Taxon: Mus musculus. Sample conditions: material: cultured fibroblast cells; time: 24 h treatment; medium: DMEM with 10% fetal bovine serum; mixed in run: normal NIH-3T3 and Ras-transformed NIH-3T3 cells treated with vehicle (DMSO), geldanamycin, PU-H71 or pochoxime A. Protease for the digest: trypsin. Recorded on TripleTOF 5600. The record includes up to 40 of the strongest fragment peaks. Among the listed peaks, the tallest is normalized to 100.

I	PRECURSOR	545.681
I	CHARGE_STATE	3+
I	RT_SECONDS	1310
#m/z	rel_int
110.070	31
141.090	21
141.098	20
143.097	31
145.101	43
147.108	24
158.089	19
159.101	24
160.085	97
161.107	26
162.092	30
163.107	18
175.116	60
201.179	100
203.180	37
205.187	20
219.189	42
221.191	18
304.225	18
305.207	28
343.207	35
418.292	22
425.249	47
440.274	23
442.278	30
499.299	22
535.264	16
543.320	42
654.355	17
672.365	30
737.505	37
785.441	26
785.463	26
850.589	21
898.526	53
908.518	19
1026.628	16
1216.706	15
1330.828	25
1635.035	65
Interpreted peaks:
158.089: y(1)-NH3
175.116: y(1)
425.249: y(4)-NH3
442.278: y(4)
543.320: y(5)
654.355: y(6)-H2O
672.365: y(6)
737.505: b(1)
785.441: y(7)
850.589: b(2)
898.526: y(8)
1635.035: precursor
Putative peptide: [iTRAQ8plex]-K[iTRAQ8plex]IIETPGIR
Conf.: near certain
Elemental formula: C60[13C]14H131N19[15N]2O19
Bonds covered: 6 of 8
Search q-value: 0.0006
Species: Mus musculus
Stretches of unproven order: P6-I8